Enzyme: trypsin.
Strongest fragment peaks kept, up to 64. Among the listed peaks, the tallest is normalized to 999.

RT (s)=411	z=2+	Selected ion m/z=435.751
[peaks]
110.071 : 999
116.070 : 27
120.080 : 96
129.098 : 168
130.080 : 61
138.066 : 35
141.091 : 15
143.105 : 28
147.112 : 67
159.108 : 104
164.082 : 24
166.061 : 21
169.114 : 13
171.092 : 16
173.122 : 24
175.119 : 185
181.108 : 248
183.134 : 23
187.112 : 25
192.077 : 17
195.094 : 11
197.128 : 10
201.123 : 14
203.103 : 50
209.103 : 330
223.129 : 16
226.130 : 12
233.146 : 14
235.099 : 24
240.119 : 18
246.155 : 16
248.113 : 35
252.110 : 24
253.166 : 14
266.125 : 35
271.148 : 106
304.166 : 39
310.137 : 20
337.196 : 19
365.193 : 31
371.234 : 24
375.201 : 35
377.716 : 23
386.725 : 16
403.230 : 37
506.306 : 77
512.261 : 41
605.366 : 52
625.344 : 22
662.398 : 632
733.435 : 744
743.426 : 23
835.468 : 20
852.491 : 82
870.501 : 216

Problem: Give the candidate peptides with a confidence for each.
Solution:
  HAGVFIAR (99%)

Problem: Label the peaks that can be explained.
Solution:
110.071  immonium H
120.080  immonium F
175.119  y1
181.108  a2
209.103  b2
246.155  y2
248.113  b3-H2O
266.125  b3
304.166  int. GVF
337.196  a4
365.193  b4
375.201  int. AGVF
506.306  y4
512.261  b5
625.344  b6
662.398  y6
733.435  y7

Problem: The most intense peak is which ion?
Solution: The peak at m/z 110.071 comes from immonium H, that is, the immonium ion of histidine.

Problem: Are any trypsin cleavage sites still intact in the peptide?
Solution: Missed sites: 0.

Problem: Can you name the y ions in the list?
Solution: y1, y2, y4, y6 and y7.